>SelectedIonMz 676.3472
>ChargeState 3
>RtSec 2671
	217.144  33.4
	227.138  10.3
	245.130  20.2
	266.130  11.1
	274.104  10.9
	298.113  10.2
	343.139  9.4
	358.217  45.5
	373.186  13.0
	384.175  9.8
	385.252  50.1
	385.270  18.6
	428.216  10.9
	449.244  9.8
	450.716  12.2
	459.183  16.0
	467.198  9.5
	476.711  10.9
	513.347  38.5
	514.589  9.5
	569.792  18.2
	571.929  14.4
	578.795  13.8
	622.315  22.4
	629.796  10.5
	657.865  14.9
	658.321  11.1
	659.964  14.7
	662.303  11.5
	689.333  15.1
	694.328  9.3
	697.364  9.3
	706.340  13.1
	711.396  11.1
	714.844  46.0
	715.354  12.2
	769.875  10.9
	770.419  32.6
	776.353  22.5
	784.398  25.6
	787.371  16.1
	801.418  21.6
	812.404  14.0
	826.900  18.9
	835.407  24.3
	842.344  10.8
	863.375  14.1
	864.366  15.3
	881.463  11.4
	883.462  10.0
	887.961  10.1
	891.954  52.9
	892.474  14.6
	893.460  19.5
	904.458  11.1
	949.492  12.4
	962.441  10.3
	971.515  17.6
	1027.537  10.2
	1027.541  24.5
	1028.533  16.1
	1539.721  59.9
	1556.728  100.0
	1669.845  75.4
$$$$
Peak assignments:
* 245.130 = b2
* 343.139 = int. PNM
* 358.217 = b3
* 385.252 = y3
* 513.347 = y4
* 569.792 = y10-NH3 2+
* 697.364 = b6-NH3
* 706.340 = y13-NH3 2+
* 714.844 = y13 2+
* 769.875 = y14-H2O 2+
* 826.900 = y15-NH3 2+
* 835.407 = y15 2+
* 883.462 = y16-NH3 2+
* 891.954 = y16 2+
* 1027.537 = y9
* 1539.721 = y14-NH3
* 1556.728 = y14
* 1669.845 = y15
Ranking:
  MILIQDASQGPNMDKPLR 90%
Bond coverage: 7 of 17
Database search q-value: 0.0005

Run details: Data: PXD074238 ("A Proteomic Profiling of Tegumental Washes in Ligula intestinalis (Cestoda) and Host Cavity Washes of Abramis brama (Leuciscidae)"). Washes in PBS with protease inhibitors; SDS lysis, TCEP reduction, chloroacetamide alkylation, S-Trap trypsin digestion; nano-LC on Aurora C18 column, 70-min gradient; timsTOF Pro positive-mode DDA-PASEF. Recorded for this sample: extract: PBS wash with protease inhibitors. Proteolysis was carried out with trypsin. Acquisition instrument: timsTOF Pro.